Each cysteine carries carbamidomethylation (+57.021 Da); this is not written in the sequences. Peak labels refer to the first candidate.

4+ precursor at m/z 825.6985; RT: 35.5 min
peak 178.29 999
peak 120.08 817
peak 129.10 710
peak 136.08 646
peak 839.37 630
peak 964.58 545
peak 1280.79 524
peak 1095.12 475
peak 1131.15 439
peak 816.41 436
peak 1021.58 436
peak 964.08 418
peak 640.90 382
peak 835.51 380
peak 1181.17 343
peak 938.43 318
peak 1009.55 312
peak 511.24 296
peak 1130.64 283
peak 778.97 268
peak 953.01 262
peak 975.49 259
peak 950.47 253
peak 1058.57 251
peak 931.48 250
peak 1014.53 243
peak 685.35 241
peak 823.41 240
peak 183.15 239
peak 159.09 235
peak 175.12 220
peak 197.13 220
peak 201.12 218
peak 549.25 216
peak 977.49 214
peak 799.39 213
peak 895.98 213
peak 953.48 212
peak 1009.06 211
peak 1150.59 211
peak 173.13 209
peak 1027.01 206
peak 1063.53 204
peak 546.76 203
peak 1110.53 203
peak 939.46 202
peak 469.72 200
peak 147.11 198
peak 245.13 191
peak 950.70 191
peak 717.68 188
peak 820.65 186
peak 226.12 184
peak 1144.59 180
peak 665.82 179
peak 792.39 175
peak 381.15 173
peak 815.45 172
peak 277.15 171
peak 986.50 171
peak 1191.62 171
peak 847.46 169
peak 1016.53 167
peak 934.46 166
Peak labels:
* 120.08 = immonium F
* 129.10 = y1-H2O
* 136.08 = immonium Y
* 147.11 = y1
* 381.15 = b3
* 469.72 = b9++
* 511.24 = b10-H2O++
* 546.76 = b11-H2O++
* 549.25 = b5-H2O
* 640.90 = y11++
* 778.97 = y13++
* 835.51 = y14++
* 839.37 = b8
* 938.43 = b9
* 964.08 = y17++
* 964.58 = y17++ M+1
* 1021.58 = y18++
* 1095.12 = y19++
* 1110.53 = b11
* 1130.64 = y20++
* 1181.17 = y21++
* 1280.79 = y11
Candidate sequences:
1. DHQSVTGNVTAFDGSILYLPVKLQQVVELK isolated at M+1 0.90
Modifications: none
Theoretical neutral mass: 3297.7609 Da
Intensity explained: 46%
Cleavages seen: 11 of 29
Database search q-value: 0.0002
Species: Mus musculus
Neutral mass: 3298.765 Da (M+1 peak)
Residues whose order the peaks leave open: D1-Q3, S4-N8, G14-I16, Y18-L19, P20-L29

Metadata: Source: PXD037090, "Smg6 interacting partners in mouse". Derived from Mus musculus. Sample details: material: chromatoid body from testis; genotype: control (Smg6 floxed, Ngn3-Cre negative); extract: DDX4 immunoprecipitation (chromatoid body isolation). The peptides come from proteins digested with trypsin. Tandem mass spectra were obtained on LTQ Orbitrap Elite by means of HCD fragmentation.